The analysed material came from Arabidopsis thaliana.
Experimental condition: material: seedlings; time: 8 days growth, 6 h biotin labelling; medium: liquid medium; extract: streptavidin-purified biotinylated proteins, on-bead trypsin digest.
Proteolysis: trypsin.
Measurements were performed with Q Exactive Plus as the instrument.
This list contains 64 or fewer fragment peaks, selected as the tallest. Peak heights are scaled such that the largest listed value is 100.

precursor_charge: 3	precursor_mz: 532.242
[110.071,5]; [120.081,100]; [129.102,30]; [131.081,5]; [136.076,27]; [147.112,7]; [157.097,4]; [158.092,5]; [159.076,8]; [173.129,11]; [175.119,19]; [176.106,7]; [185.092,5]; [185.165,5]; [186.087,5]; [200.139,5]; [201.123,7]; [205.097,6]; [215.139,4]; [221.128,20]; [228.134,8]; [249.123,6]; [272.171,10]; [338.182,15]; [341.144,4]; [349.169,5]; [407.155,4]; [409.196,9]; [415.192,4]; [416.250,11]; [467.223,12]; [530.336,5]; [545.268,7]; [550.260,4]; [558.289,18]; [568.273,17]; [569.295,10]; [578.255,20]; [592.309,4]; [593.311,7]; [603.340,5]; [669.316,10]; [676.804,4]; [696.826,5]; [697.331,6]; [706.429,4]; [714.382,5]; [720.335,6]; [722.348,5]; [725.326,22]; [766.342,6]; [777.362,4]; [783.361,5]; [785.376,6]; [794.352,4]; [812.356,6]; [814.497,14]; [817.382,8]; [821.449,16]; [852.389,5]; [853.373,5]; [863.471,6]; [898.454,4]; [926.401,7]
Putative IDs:
* EREYFSNTTEYR: 0.99
Modifications: none | Molecular formula: C69H99N19O25 | Share of listed intensity explained: 48% | Bonds covered: 9 of 11 | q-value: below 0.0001 | Observed mass: 1593.704 Da | Order not fixed by the main ion series: E1-E3
Peaks accounted for: 120.08 (imm(F)), 136.08 (imm(Y)), 158.09 (y1-NH3), 175.12 (y1), 338.18 (y2), 415.19 (b3), 467.22 (y3), 550.26 (y4-H2O), 568.27 (y4), 578.26 (b4), 669.32 (y5), 697.33 (a5), 725.33 (b5), 766.34 (y6-NH3), 783.36 (y6), 794.35 (b6-H2O), 812.36 (b6), 852.39 (y7-H2O), 853.37 (y7-NH3), 926.40 (b7)